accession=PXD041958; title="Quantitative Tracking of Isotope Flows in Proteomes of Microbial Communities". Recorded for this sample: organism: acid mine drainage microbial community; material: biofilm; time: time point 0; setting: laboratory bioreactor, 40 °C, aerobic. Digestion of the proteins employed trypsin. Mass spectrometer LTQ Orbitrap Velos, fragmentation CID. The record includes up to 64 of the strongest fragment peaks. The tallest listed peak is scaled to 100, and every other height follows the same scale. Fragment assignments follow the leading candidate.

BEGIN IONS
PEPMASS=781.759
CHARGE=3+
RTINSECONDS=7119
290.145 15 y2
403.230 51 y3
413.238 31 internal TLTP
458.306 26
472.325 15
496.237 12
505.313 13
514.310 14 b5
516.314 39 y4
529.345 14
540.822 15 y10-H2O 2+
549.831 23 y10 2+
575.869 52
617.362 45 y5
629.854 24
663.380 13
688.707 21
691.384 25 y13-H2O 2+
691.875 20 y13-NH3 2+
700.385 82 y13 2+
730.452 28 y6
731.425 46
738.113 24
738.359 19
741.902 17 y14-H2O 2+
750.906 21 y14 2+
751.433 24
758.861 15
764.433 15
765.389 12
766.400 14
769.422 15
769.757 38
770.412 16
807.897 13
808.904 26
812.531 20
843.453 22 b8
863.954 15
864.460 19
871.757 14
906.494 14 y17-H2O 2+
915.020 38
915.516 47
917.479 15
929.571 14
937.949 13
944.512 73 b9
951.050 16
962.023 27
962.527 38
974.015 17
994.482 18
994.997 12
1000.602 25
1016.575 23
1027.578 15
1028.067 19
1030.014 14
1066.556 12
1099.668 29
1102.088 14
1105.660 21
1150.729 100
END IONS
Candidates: {"MVIGLDTLTPCTPTGILTLLDR": 0.90}
Mods: none | Intensity explained: 33% | Bonds covered: 9 of 21 | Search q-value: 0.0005 | Neutral mass: 2342.255 Da